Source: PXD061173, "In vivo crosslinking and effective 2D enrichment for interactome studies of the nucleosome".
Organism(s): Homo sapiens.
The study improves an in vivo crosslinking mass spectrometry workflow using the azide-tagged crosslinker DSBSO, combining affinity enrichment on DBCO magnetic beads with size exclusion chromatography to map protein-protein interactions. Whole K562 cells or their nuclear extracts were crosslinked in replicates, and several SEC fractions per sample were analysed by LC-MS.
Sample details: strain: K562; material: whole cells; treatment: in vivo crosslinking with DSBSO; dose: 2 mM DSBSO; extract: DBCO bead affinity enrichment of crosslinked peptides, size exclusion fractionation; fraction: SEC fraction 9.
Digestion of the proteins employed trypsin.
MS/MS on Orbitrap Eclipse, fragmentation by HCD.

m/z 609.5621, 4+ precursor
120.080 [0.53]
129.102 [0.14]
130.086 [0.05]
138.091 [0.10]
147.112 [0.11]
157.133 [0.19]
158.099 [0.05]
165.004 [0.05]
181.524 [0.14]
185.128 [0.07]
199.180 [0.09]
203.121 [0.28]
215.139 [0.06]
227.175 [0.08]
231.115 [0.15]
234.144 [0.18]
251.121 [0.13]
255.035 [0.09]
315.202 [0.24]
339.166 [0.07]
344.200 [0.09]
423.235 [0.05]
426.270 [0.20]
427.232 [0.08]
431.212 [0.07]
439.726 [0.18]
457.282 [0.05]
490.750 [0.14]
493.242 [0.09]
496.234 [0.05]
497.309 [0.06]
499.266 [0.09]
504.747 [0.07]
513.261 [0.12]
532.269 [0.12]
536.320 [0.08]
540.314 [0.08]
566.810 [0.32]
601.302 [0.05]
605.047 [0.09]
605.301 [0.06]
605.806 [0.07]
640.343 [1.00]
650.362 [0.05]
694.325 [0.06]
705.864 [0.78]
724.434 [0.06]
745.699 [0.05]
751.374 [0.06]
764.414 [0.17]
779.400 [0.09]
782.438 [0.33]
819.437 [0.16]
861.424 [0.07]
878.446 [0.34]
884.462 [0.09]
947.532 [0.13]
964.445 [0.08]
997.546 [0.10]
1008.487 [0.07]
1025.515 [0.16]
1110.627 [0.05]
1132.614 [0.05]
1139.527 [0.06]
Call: AITHLNNNFMFGQKLNVC[+57.0215]VSK [99%]
Modified residues: carbamidomethylation on C18 | Molecular formula: C107H171N31O30S2 | Calculated monoisotopic mass: 2434.2250 Da | Mass error: -2.3 ppm | Bond coverage: 13 of 20 | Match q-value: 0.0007 | Organism: Homo sapiens | Stretches of unproven order: A1-I2, T3-H4, G12-Q13, L15-V17, C18-V19
Assigned peaks:
ion	m/z
immonium F	120.080
y1-H2O	129.102
y1-NH3	130.086
y1	147.112
a2	157.133
b2	185.128
internal IT	215.139
y2	234.144
y3-H2O	315.202
b4	423.235
y11(3+)	427.232
b8-NH3(2+)	431.212
b8(2+)	439.726
y4	493.242
b9-NH3(2+)	504.747
b9(2+)	513.261
b5	536.320
y10(2+)	566.810
precursor-NH3(4+)	605.301
y11(2+)	640.343
b6	650.362
y12(2+)	705.864
y13(2+)	779.400
y7	819.437
b8-NH3	861.424
b8	878.446
y8	947.532
b9-NH3	1008.487
b9	1025.515
y10	1132.614
b10-NH3	1139.527